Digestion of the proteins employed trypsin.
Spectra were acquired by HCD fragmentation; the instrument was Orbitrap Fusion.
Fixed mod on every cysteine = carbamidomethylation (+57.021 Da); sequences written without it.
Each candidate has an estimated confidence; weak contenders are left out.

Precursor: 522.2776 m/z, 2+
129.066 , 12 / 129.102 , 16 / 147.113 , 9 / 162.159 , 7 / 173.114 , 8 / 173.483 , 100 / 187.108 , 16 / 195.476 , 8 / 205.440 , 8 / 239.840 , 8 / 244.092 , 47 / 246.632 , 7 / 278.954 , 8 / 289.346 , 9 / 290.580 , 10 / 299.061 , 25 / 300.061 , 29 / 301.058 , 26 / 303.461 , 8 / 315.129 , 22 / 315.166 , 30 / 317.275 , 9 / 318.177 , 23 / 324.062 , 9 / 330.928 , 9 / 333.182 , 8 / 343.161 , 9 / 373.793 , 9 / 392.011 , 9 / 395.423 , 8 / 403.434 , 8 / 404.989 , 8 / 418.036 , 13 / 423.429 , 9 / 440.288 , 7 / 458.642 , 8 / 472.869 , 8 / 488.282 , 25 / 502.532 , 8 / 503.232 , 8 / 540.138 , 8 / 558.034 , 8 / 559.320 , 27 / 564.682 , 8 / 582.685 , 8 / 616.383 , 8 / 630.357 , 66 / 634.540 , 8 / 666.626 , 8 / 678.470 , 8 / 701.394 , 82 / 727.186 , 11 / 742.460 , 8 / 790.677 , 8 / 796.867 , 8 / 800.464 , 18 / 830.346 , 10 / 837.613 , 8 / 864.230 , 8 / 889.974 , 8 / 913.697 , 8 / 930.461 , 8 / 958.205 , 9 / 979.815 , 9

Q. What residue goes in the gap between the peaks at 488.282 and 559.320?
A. The gap amounts to 71.038; the matching residue is alanine (A) at residue mass 71.037.

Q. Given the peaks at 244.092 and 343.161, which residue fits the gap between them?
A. The gap amounts to 99.069; the matching residue is valine (V) at residue mass 99.068.

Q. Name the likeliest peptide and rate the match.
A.
  AGDVAAAGLGGGK (99%)

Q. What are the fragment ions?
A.
  147.113 y1
  318.177 y4
  488.282 y6
  559.320 y7
  630.357 y8
  701.394 y9
  800.464 y10
  129.066 b2
  244.092 b3
  343.161 b4
  129.102 y1-18
  187.108 y2-17
  315.166 a4

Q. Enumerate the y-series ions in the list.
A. y1, y4, y6, y7, y8, y9 and y10.

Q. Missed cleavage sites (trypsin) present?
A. Missed cleavages: none.

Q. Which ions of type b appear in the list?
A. b2, b3 and b4.